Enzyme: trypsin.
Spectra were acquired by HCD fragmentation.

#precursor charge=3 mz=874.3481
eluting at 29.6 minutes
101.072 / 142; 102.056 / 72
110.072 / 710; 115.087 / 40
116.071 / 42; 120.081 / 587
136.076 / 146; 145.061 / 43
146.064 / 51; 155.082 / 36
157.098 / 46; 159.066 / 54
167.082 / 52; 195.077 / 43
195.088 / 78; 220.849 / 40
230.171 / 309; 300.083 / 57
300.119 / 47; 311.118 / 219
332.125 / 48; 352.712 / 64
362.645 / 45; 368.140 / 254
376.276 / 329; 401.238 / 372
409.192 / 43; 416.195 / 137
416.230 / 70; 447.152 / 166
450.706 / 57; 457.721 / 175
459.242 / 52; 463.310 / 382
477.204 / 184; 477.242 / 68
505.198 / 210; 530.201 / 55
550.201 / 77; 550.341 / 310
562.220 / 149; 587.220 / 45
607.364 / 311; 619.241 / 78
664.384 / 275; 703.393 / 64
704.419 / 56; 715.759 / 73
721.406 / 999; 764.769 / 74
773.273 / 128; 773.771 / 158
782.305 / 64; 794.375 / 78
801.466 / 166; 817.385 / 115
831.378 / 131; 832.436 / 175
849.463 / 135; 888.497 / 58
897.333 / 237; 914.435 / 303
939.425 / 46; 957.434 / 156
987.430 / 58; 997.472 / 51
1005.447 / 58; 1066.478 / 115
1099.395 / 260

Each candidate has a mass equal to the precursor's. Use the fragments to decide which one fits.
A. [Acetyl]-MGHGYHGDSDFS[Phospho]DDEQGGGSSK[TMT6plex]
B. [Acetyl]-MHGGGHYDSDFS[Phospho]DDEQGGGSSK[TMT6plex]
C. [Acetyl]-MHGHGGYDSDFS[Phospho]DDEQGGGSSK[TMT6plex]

C; [Acetyl]-MHGHGGYDSDFS[Phospho]DDEQGGGSSK[TMT6plex]. Tally of matched b and y ions: 12 for A, 14 for B and 16 for C.

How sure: almost certain, 98%
Peaks accounted for: y1 +K[TMT6plex] 376.276, y2 +S 463.310, y3 +S 550.341, y4 +G 607.364, y5 +G 664.384, y6 +G 721.406, y7 +Q 849.463, b2 +[Acetyl]-MH 311.118, b3 +G 368.140, b4 +H 505.198, b5 +G 562.220, b6 +G 619.241, b7 +Y 782.305, b8 +D 897.333, b10 +SD 1099.395, b10(2+) 550.201, y6-18 703.393, y7-17 832.436, y7-18(2+) 416.230, b13-98(2+) 715.759, b14-98(2+) 773.273, a1 146.064, a4 477.204, internal GS 145.061, internal HG 195.088, Imm-Q 101.072, Imm-E 102.056, Imm-H 110.072, Imm-F 120.081, Imm-Y 136.076, intact tag 230.171, b14-98(2+)+i 773.771